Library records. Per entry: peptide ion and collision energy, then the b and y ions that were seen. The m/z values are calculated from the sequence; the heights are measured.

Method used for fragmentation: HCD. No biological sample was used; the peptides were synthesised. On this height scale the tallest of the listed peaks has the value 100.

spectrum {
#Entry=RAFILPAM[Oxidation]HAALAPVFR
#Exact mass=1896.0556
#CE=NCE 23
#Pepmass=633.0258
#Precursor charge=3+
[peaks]
	175.119  5 = y1
	349.721  3 = b6²⁺
	385.240  3 = b7²⁺
	458.757  4 = b8²⁺
	488.298  3 = b4
	491.285  27 = y9²⁺
	518.309  20 = y4
	527.287  51 = b9²⁺
	562.805  100 = b10²⁺
	564.803  6 = y10²⁺
	589.346  26 = y5
	598.324  53 = b11²⁺
	601.382  18 = b5
	648.848  14 = y12²⁺
	654.866  29 = b12²⁺
	690.384  22 = b13²⁺
	702.430  27 = y6
	705.390  3 = y13²⁺
	769.472  8 = b7
	773.467  63 = y7
	788.445  3 = b15²⁺
	844.504  26 = y8
	861.979  1 = b16²⁺
	870.985  2 = y16²⁺
	916.507  16 = b8
	981.563  8 = y9
}

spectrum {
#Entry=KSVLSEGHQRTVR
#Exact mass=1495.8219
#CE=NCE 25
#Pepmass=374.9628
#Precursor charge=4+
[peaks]
	175.119  7 = y1
	266.156  5 = y6³⁺
	285.163  34 = y7³⁺
	315.203  17 = b3
	330.201  14 = y5²⁺
	357.188  20 = y9³⁺
	394.883  14 = y10³⁺
	398.730  20 = y6²⁺
	427.241  78 = y7²⁺
	456.916  26 = y12³⁺
	491.762  38 = y8²⁺
	515.319  5 = b5
	535.279  100 = y9²⁺
	591.821  92 = y10²⁺
}

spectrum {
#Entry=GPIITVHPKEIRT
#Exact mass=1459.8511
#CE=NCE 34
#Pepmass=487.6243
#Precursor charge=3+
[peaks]
	120.066  2 = y1
	155.081  78 = b2
	268.166  16 = b3
	323.698  1 = y5²⁺
	372.224  16 = y6²⁺
	389.251  20 = y3
	440.754  43 = y7²⁺
	482.297  1 = b5
	490.288  12 = y8²⁺
	518.293  7 = y4
	540.812  38 = y9²⁺
	593.353  1 = b11²⁺
	597.354  69 = y10²⁺
	646.388  9 = y5
	653.896  28 = y11²⁺
	743.441  100 = y6
	880.500  17 = y7
	979.568  5 = y8
	1080.616  7 = y9
}

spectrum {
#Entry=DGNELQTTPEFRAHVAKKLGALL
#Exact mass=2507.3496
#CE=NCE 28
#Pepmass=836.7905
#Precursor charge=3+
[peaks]
	132.102  5 = y1
	173.056  6 = b2
	245.186  4 = y2
	287.099  22 = b3
	416.141  44 = b4
	529.225  15 = b5
	614.424  4 = y6
	638.914  4 = y12²⁺
	712.448  8 = y13²⁺
	758.332  4 = b7
	813.556  7 = y8
	825.496  75 = y15²⁺
	876.020  38 = y16²⁺
	926.544  100 = y17²⁺
	990.573  78 = y18²⁺
	1047.115  34 = y19²⁺
	1097.074  6 = b20²⁺
	1111.636  7 = y20²⁺
}

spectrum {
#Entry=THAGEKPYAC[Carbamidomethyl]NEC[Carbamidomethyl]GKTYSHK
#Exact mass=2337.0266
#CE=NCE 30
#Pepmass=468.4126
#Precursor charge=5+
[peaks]
	147.113  21 = y1
	239.114  100 = b2
	267.637  4 = y4²⁺
	284.172  13 = y2
	310.151  27 = b3
	318.161  6 = y5²⁺
	361.185  9 = b7²⁺
	367.172  9 = b4
	371.204  27 = y3
	382.208  4 = y6²⁺
	410.719  41 = y7²⁺
	442.717  58 = b8²⁺
	478.235  76 = b9²⁺
	490.735  86 = y8²⁺
	496.215  27 = b5
	534.267  16 = y4
	555.256  16 = y9²⁺
	558.251  24 = b10²⁺
	612.277  16 = y10²⁺
	615.272  11 = b11²⁺
	624.310  12 = b6
	635.315  37 = y5
	679.793  10 = b12²⁺
	692.293  4 = y11²⁺
	820.431  7 = y7
	955.463  4 = b9
}

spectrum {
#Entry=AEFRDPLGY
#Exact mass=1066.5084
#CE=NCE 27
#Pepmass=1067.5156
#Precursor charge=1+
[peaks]
	201.087  1 = b2
	348.155  1 = b3
	352.187  1 = y3
	449.239  17 = y4
	504.257  15 = b4
	564.266  5 = y5
	619.283  86 = b5
	720.367  2 = y6
	829.420  4 = b7
	867.436  100 = y7
	886.442  8 = b8
}

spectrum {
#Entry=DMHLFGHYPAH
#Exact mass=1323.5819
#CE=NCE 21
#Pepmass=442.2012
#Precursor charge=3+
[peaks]
	156.077  80 = y1
	247.075  6 = b2
	312.648  14 = y5²⁺
	324.167  46 = y3
	341.159  16 = y6²⁺
	384.134  23 = b3
	414.693  24 = y7²⁺
	419.687  62 = b7²⁺
	471.235  56 = y8²⁺
	487.230  57 = y4
	501.219  28 = b8²⁺
	539.765  100 = y9²⁺
	585.263  40 = b10²⁺
	701.308  13 = b6
	828.379  7 = y7
	838.366  12 = b7
}

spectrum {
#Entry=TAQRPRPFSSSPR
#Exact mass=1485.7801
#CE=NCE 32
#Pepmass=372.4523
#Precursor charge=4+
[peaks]
	136.589  5 = y2²⁺
	173.092  6 = b2
	175.119  26 = y1
	272.172  40 = y2
	355.706  3 = b6²⁺
	359.204  17 = y3
	389.198  11 = y7²⁺
	396.220  2 = y10³⁺
	404.233  3 = b7²⁺
	438.906  31 = y11³⁺
	446.236  18 = y4
	457.252  6 = b4
	462.585  100 = y12³⁺
	467.249  2 = y8²⁺
	477.767  11 = b8²⁺
	515.775  21 = y9²⁺
	521.283  10 = b9²⁺
	533.268  12 = y5
	564.799  5 = b10²⁺
	680.336  3 = y6
	693.373  1 = y12²⁺
	777.389  7 = y7
}

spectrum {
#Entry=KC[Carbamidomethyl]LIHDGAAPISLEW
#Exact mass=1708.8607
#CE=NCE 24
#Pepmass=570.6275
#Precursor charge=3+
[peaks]
	205.097  75 = y1
	334.140  12 = y2
	447.224  2 = y3
	448.226  1 = b8²⁺
	483.745  9 = b9²⁺
	515.301  2 = b4
	532.271  8 = b10²⁺
	534.256  1 = y4
	588.813  23 = b11²⁺
	632.329  47 = b12²⁺
	652.360  2 = b5
	688.871  36 = b13²⁺
	744.393  7 = y6
	753.393  100 = b14²⁺
	767.387  2 = b6
	895.445  1 = b8
	966.483  7 = b9
	1176.619  1 = b11
}